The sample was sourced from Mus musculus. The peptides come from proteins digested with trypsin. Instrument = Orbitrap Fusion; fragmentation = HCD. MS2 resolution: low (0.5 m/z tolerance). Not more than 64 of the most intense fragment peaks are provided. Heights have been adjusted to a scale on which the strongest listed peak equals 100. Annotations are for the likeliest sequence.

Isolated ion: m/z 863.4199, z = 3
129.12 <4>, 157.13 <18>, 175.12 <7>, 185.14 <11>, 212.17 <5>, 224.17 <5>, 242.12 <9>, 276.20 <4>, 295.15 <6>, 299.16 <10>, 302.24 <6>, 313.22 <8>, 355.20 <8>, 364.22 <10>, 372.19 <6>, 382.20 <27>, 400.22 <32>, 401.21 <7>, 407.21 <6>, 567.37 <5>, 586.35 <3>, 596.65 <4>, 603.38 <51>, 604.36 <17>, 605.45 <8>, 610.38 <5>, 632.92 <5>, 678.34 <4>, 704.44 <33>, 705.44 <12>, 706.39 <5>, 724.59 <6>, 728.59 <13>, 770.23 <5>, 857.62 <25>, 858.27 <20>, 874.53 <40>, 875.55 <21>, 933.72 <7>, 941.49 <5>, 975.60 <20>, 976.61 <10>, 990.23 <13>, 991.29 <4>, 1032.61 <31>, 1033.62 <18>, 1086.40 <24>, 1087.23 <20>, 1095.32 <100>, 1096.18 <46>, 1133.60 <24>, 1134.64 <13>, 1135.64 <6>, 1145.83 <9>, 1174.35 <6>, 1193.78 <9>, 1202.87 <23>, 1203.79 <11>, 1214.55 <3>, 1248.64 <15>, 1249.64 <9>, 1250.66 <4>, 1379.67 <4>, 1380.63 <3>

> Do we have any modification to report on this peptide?
No modifications to list.

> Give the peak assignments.
| m/z | ion |
|---|---|
| 175.12 | y1 +R |
| 276.20 | y2 +T |
| 407.21 | y3 +M |
| 603.38 | y5 +PV |
| 302.24 | y5^2+ |
| 704.44 | y6 +T |
| 874.53 | y8 +GL |
| 975.60 | y9 +T |
| 1032.61 | y10 +G |
| 1133.60 | y11 +T |
| 567.37 | y11^2+ |
| 1248.64 | y12 +D |
| 1379.67 | y13 +M |
| 990.23 | y18^2+ |
| 1095.32 | y20^2+ +PL |
| 1145.83 | y21^2+ +T |
| 1174.35 | y22^2+ +G |
| 1202.87 | y23^2+ +G |
| 185.14 | b2 +SP |
| 242.12 | b3 +G |
| 299.16 | b4 +G |
| 400.22 | b5 +T |
| 610.38 | b7 +PL |
| 728.59 | b14^2+ |
| 858.27 | b17^2+ +TGT |
| 586.35 | y5-NH3 |
| 1193.78 | y23-H2O^2+ |
| 224.17 | b3-H2O |
| 382.20 | b5-H2O |
| 372.19 | a5 |
| 157.13 | a2 or y1-H2O |
| 401.21 | b5 13C |
| 604.36 | y5 13C |
| 705.44 | y6 13C |
| 875.55 | y8 13C |
| 976.61 | y9 13C |
| 1033.62 | y10 13C |
| 1134.64 | y11 13C |
| 1249.64 | y12 13C |
| 1380.63 | y13 13C |

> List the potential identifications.
SPGGTPLNNKENMDTGTGLTPVMTR
Posterior probability: 0.99

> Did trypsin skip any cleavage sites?
Yes, 1: after K10.

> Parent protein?
Proline-rich protein 11 (Prr11, Q8BHE0), residues 315 to 339.